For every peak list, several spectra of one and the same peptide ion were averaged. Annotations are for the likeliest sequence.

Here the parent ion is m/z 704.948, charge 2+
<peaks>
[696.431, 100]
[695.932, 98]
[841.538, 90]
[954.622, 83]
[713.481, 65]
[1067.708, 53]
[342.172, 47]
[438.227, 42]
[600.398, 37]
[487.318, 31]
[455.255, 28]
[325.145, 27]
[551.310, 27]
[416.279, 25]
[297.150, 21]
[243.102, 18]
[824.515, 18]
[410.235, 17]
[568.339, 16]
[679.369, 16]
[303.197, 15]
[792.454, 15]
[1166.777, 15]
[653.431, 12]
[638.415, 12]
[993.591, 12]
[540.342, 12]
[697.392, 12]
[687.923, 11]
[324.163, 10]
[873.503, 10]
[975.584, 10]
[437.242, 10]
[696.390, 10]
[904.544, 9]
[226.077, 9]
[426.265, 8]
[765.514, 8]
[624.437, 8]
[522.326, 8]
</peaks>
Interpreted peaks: b2-NH3 (226.077), b2 (243.102), y3 (303.197), b3-H2O (324.163), b3-NH3 (325.145), b3 (342.172), y4 (416.279), internal QLLA (426.265), b4-H2O (437.242), b4-NH3 (438.227), b4 (455.255), y5 (487.318), a5 (540.342), b5-NH3 (551.310), b5 (568.339), y6 (600.398), b6-NH3 (679.369), parent-H2O++ (695.932), b6 (696.390), parent-NH3++ (696.431), y7 (713.481), b7-NH3 (792.454), y8-NH3 (824.515), y8 (841.538), b8-H2O (904.544), y9 (954.622), b9-H2O (975.584), b9 (993.591), y10 (1067.708), y11 (1166.777)
Suggested sequence: QNVLLQLLALVGK (confidence 99%)
Monoisotopic mass: 1407.8813 Da | Matched intensity: 89% | Order taken from the database: Q1-N2, V11-K13

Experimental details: Source organism: Zea mays. Fragmentation was done with CID.